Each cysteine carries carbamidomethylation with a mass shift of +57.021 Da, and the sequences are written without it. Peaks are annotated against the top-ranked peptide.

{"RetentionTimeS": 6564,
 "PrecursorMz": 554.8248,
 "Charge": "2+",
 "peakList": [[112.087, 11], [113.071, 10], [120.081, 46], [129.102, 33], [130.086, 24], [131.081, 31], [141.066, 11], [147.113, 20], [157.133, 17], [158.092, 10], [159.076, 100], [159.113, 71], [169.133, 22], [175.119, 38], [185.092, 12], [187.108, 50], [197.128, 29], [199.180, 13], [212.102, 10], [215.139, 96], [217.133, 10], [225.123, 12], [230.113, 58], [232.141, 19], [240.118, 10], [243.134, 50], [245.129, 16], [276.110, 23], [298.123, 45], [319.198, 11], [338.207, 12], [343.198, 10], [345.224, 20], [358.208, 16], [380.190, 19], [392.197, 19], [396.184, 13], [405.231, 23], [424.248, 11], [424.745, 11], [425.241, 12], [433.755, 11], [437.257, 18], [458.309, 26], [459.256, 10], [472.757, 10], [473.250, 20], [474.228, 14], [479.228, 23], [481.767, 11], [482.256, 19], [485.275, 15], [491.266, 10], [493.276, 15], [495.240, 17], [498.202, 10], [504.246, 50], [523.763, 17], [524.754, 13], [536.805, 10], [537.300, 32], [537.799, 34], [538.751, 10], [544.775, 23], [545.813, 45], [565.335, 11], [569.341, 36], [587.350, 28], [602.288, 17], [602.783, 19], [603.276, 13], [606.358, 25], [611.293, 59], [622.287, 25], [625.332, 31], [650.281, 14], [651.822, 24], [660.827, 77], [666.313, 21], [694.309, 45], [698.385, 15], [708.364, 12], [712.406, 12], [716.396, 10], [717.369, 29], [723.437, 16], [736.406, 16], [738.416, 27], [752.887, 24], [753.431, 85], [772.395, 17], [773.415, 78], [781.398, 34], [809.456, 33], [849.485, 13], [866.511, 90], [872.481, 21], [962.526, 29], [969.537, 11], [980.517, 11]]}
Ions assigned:
147.11	y(1) +K
319.20	y(3) +AT
565.34	y(5) +FV
712.41	y(6) +F
809.46	y(7) +P
405.23	y(7) 2+
187.11	b(2) +SV
962.53	b(9)
129.10	y(1)-H2O
130.09	y(1)-NH3
159.11	a(2)
545.81	prec-H2O 2+
120.08	imm F
Peptide candidates:
* SVLPFFVATK - moderate
Precursor neutral mass: 1107.635 Da

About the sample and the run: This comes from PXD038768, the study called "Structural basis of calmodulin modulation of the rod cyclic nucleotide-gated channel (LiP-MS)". Source species: Bos taurus. Sample conditions: material: rod outer segment membranes. Enzyme: trypsin. Measured on Orbitrap Exploris 480 (HCD).